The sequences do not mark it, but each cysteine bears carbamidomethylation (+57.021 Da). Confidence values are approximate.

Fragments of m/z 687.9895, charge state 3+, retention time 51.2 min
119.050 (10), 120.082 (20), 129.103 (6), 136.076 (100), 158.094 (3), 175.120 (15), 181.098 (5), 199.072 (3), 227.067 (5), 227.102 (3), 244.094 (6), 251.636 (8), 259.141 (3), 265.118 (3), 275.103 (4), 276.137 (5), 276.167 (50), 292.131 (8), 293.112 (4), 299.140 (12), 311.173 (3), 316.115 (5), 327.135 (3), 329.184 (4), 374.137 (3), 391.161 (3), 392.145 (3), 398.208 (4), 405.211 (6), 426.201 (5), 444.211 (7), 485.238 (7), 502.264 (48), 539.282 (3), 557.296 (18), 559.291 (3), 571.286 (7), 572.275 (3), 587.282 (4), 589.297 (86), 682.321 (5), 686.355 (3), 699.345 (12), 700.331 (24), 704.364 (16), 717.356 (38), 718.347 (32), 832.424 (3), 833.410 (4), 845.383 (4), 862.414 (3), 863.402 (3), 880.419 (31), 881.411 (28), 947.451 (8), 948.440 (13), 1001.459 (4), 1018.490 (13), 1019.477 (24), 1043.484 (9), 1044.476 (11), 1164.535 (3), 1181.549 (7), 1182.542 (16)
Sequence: KAEDLFQ[Deamidated]DAYYQSPETR
Conf.: tentative, 50%
Competing matches: KAEDLFQDAYYQSPETR as its M+1 isotope, tentative, 50%
The extra dalton could be deamidation or an isotope peak.
Protein: Probable bifunctional dTTP/UTP pyrophosphatase/methyltransferase protein (ASMTL, O95671)
Taxon: Homo sapiens
Precursor neutral mass: 2060.947 Da
What each peak is (first sequence):
119.050 10 n/a
120.082 20 Imm-F
129.103 6 n/a
136.076 100 Imm-Y
158.094 3 y1-NH3
175.120 15 y1
181.098 5 n/a
199.072 3 n/a
227.067 5 n/a
227.102 3 internal-PE
244.094 6 n/a
251.636 8 y4^2
259.141 3 y2-NH3
265.118 3 n/a
275.103 4 n/a
276.137 5 n/a
276.167 50 y2
292.131 8 internal-YQ
293.112 4 n/a
299.140 12 internal-YY-CO
311.173 3 b3-H2O
316.115 5 internal-AED
327.135 3 internal-YY
329.184 4 b3
374.137 3 n/a
391.161 3 n/a
392.145 3 internal-FQ[Deamidated]D
398.208 4 n/a
405.211 6 y3
426.201 5 b4-H2O
444.211 7 b4
485.238 7 y4-NH3
502.264 48 y4
539.282 3 b5-H2O
557.296 18 b5
559.291 3 n/a
571.286 7 y5-H2O
572.275 3 y5-NH3
587.282 4 n/a
589.297 86 y5
682.321 5 n/a
686.355 3 b6-H2O
699.345 12 y6-H2O
700.331 24 y6-NH3
704.364 16 b6
717.356 38 y6
718.347 32 n/a
832.424 3 n/a
833.410 4 b7
845.383 4 n/a
862.414 3 y7-H2O
863.402 3 n/a
880.419 31 y7
881.411 28 n/a
947.451 8 n/a
948.440 13 b8
1001.459 4 b9-H2O
1018.490 13 n/a
1019.477 24 b9
1043.484 9 y8
1044.476 11 n/a
1164.535 3 b10-H2O
1181.549 7 n/a
1182.542 16 b10

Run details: The biological material was derived from Homo sapiens. The peptides come from proteins digested with trypsin. Peptides were fragmented with HCD.